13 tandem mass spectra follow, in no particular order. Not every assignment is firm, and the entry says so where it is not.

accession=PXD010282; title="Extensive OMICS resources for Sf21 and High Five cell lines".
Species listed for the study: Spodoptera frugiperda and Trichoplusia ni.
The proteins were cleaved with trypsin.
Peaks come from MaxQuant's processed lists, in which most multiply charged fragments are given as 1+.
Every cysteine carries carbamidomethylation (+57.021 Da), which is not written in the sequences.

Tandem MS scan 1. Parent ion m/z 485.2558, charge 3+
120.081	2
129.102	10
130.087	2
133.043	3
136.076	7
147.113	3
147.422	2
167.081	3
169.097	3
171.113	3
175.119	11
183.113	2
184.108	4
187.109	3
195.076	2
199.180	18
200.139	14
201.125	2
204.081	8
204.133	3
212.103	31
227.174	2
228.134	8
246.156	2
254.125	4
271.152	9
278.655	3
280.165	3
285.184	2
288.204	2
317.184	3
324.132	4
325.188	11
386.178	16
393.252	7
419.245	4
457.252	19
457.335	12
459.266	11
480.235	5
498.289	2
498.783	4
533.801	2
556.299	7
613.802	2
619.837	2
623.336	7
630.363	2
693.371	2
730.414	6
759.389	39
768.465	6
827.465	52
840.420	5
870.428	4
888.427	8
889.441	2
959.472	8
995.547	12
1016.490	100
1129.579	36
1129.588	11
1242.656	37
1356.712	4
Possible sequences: no reliable match

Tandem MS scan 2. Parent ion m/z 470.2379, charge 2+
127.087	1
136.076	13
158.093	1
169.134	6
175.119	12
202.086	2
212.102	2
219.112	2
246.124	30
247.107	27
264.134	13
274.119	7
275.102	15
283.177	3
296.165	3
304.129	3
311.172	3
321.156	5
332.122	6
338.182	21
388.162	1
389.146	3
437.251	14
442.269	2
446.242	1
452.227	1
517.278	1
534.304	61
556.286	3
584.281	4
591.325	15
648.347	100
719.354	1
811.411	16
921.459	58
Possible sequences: {"QYGGPVYR": "high"}
Fragment ions: 136.076 (imm(Y)) | 158.093 (y_1-NH3) | 175.119 (y_1) | 212.102 (int. GGP) | 264.134 (a_2) | 274.119 (b_2-H2O) | 275.102 (b_2-NH3) | 296.165 (y_5++) | 311.172 (int. GGPV) | 321.156 (a_3) | 332.122 (b_3-NH3) | 338.182 (y_2) | 388.162 (b_4-H2O) | 389.146 (b_4-NH3) | 437.251 (y_3) | 517.278 (y_4-NH3) | 534.304 (y_4) | 584.281 (b_6-H2O) | 591.325 (y_5) | 648.347 (y_6) | 811.411 (y_7)

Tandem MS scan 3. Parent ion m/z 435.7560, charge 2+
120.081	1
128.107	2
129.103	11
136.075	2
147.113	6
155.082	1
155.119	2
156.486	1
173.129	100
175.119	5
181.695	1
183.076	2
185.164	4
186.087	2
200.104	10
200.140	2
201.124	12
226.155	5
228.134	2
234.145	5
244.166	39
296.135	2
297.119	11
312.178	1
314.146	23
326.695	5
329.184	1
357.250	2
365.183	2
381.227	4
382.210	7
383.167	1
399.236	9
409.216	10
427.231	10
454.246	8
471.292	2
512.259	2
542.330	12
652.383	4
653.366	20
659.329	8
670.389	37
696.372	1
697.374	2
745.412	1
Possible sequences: {"TVQANIPK": "fairly high"}
Fragment ions: 129.103 (y_1-H2O) | 147.113 (y_1) | 173.129 (a_2) | 186.087 (int. AN) | 200.104 (int. QA) | 200.140 (int. VQ-CO) | 201.124 (b_2) | 226.155 (y_2-H2O) | 228.134 (int. VQ) | 244.166 (y_2) | 314.146 (int. QAN) | 329.184 (b_3) | 357.250 (y_3) | 382.210 (b_4-H2O) | 427.231 (int. QANI) | 471.292 (y_4) | 542.330 (y_5) | 653.366 (y_6-NH3) | 670.389 (y_6)

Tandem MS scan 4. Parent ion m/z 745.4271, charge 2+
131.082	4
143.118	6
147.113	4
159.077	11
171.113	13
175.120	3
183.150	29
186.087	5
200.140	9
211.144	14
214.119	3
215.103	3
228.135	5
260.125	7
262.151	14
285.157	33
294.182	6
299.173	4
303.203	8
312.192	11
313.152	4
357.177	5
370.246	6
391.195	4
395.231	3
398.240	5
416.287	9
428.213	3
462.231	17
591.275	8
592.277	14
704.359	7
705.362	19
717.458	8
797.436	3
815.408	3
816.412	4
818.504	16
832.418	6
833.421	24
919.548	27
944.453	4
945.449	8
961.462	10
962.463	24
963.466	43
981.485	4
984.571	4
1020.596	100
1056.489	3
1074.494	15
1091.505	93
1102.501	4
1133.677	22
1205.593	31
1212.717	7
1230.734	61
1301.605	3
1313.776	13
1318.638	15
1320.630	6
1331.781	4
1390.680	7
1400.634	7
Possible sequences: no confident match

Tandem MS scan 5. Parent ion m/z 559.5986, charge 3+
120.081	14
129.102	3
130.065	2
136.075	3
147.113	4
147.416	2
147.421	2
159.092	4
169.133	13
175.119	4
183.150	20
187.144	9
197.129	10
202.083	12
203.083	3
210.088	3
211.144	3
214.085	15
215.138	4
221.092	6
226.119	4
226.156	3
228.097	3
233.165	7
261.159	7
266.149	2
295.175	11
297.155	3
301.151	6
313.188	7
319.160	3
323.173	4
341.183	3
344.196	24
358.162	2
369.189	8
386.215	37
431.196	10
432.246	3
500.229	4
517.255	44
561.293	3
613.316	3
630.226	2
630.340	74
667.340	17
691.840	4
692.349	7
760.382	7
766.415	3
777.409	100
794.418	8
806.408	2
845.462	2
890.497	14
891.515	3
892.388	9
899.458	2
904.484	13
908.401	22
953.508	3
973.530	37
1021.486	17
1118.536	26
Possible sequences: unidentified

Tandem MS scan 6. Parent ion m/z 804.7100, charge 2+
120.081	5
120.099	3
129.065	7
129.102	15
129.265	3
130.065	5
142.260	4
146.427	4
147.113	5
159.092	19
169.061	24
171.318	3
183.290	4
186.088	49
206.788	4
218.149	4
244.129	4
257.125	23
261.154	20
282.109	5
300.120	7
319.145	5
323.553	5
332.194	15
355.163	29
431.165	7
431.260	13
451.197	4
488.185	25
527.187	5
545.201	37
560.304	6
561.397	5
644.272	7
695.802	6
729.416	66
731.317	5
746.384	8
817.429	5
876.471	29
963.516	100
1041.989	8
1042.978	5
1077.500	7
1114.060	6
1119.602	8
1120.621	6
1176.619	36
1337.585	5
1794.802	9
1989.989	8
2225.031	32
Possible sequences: no reliable match

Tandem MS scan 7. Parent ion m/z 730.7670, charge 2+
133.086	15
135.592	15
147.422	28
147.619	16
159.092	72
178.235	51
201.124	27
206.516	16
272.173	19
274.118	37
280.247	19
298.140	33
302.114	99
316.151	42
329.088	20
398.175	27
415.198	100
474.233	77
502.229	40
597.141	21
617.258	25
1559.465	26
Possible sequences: none found

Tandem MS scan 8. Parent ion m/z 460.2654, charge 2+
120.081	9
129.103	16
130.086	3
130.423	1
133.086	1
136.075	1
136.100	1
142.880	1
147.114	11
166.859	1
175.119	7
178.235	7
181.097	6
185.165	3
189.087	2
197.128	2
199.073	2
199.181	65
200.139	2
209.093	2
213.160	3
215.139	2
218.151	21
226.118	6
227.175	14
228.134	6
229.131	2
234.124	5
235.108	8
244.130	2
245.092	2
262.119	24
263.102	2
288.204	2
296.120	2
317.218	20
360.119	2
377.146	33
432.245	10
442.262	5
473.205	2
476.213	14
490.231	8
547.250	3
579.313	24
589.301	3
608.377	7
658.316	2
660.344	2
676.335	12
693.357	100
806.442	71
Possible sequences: {"ILNFDVAK": "high"}
Fragment ions: 120.081 (imm(F)) | 129.103 (y_1-H2O) | 130.086 (y_1-NH3) | 147.114 (y_1) | 199.181 (a_2) | 200.139 (y_2-H2O) | 218.151 (y_2) | 227.175 (b_2) | 228.134 (int. LN) | 234.124 (int. NF-CO) | 235.108 (int. FD-CO) | 262.119 (int. NF) | 263.102 (int. FD) | 317.218 (y_3) | 377.146 (int. NFD) | 432.245 (y_4) | 476.213 (int. NFDV) | 490.231 (int. LNFD) | 579.313 (y_5) | 676.335 (y_6-NH3) | 693.357 (y_6) | 806.442 (y_7)

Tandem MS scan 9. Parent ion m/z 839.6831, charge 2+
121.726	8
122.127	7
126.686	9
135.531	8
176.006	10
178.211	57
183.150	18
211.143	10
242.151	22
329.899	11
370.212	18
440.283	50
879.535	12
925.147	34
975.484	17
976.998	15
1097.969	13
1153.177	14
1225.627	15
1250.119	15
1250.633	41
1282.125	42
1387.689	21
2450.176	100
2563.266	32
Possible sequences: no confident match

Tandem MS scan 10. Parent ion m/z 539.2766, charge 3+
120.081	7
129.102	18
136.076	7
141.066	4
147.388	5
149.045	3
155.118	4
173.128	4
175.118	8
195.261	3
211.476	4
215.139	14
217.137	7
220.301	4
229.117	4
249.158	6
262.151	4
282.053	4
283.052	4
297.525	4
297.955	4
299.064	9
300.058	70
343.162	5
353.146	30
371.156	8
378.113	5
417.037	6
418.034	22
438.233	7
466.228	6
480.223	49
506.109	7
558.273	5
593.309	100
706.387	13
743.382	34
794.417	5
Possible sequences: none found

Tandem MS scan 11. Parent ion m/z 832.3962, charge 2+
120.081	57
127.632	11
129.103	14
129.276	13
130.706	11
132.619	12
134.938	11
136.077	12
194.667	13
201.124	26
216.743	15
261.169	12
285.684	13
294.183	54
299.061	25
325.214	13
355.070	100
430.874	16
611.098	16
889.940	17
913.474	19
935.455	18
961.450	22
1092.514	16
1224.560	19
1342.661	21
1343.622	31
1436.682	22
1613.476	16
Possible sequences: {"VTIEELNNINDDM(ox)K": "low"}
Fragment ions: 129.103 (y_1-H2O) | 201.124 (b_2) | 913.474 (b_8) | 1092.514 (y_9)

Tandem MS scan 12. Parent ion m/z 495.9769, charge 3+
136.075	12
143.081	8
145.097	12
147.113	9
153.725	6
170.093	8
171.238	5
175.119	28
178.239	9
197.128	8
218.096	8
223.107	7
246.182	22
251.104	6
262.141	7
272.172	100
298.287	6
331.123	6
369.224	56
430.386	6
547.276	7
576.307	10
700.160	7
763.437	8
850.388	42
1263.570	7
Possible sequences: unknown

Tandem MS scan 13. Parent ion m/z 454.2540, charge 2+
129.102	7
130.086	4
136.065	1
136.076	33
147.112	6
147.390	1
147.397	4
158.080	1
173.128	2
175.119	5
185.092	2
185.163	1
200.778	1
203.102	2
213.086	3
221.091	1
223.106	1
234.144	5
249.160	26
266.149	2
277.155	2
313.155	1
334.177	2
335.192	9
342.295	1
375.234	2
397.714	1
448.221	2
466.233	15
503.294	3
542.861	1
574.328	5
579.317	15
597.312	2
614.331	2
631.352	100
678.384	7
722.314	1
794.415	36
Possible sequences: {"LYGAQTVR": "fairly high"}
Fragment ions: 136.076 (imm(Y)) | 175.119 (y_1) | 221.091 (int. YG) | 249.160 (a_2) | 277.155 (b_2) | 334.177 (b_3) | 375.234 (y_3) | 397.714 (y_7++) | 503.294 (y_4) | 574.328 (y_5) | 614.331 (y_6-NH3) | 631.352 (y_6) | 794.415 (y_7)